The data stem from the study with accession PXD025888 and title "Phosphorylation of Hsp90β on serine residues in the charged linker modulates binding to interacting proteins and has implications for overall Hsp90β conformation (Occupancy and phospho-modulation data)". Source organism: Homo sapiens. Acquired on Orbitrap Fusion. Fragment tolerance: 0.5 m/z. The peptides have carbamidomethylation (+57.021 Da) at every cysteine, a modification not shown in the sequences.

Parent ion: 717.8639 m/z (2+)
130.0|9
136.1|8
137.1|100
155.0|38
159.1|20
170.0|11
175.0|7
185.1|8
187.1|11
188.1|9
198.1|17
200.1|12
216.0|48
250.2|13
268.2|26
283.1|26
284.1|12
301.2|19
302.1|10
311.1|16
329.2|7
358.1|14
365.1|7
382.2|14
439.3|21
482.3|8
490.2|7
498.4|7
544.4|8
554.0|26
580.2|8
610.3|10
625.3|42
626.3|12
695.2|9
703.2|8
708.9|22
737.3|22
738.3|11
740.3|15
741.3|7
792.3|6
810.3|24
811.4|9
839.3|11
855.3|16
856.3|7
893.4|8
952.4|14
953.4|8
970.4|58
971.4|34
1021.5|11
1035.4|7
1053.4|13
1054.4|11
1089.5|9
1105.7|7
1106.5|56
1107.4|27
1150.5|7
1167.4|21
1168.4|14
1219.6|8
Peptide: GGTLK(+8)DDDWGNIK(+8)
How sure: very strong, 99%
Modified residues: a heavy SILAC label on K5 and a heavy SILAC label on K13
Theoretical neutral mass: 1433.7122 Da
Precursor mass error: +0.8 ppm
Bond coverage: 10 of 12
Species: Homo sapiens
Order not fixed by the main ion series: G1-T3
What each peak is:
y1-H2O: 137.1
y1: 155.0
imm(W): 159.1
b3-H2O: 198.1
b3: 216.0
y2-H2O: 250.2
y2: 268.2
a4: 301.2
b4-H2O: 311.1
b4: 329.2
y3-NH3: 365.1
y3: 382.2
y4: 439.3
y9²⁺: 554.0
b6: 580.2
y10²⁺: 610.3
y5: 625.3
y5 M+1: 626.3
b7: 695.2
parent-H2O²⁺: 708.9
y6: 740.3
y6 M+1: 741.3
b8-H2O: 792.3
b8: 810.3
b8 M+1: 811.4
y7: 855.3
y7 M+1: 856.3
y8-H2O: 952.4
y8: 970.4
y8 M+1: 971.4
b10-H2O: 1035.4
b10: 1053.4
y9-NH3: 1089.5
y9: 1106.5
y9 M+1: 1107.4
b11-NH3: 1150.5
b11: 1167.4
b11 M+1: 1168.4
y10: 1219.6